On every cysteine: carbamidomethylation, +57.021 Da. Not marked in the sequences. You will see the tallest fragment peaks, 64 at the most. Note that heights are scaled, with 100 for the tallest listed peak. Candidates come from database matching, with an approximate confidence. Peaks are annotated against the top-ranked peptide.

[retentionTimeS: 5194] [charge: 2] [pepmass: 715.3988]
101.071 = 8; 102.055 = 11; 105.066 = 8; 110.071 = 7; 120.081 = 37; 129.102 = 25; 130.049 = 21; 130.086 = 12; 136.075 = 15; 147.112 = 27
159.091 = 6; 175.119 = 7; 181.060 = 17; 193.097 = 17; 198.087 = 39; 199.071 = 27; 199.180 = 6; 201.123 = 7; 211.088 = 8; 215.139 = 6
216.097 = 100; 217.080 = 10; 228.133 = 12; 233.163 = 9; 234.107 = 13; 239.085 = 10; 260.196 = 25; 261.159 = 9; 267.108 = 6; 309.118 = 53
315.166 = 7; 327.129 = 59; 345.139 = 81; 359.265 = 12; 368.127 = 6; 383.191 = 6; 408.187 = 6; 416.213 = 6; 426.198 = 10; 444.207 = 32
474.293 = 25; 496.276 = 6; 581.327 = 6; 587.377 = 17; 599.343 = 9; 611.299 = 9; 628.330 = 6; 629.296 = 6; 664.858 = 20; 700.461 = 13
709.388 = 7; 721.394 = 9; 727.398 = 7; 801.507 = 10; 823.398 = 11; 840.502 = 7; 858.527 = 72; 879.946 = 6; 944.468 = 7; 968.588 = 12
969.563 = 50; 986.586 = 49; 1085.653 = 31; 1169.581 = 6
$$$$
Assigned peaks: y(1) +K 147.112, y(2) +L 260.196, y(3) +V 359.265, y(4) +D 474.293, y(5) +L 587.377, y(6) +L 700.461, y(7) +T 801.507, y(8) +G 858.527, y(9) +Q 986.586, y(10) +V 1085.653, b(1) +[+42.0106]-S 130.049, b(2) +S 217.080, b(3) +Q 345.139, b(4) +V 444.207, y(1)-H2O 129.102, y(1)-NH3 130.086, y(9)-NH3 969.563, b(2)-H2O 199.071, b(3)-H2O 327.129, b(4)-H2O 426.198, a(1) 102.055, a(4) 416.213, int(SQ-H2O) 198.087, int(TL) 215.139, int(SQ) 216.097, int(QV) 228.133, int(SQV) 315.166, Q immonium 101.071
Call: [+42.0106]-SSQVQGTLLDVLK
Estimated probability: 99%
Next best: nothing close
Formula: C62H108N16O22
Calculated monoisotopic mass: 1428.7824 Da
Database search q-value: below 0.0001
Order taken from the database: none

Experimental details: Sample organism: Nasonia vitripennis. Tissues crushed in liquid nitrogen, lysed in PBS with 0.1% SDS and protease inhibitors; 15 µg short-run SDS-PAGE, single band in-gel reduced, alkylated, trypsin-digested; label-free nanoLC-MS/MS on Q Exactive HF. The protein sample was treated with trypsin for digestion. MS instrument: Q Exactive HF.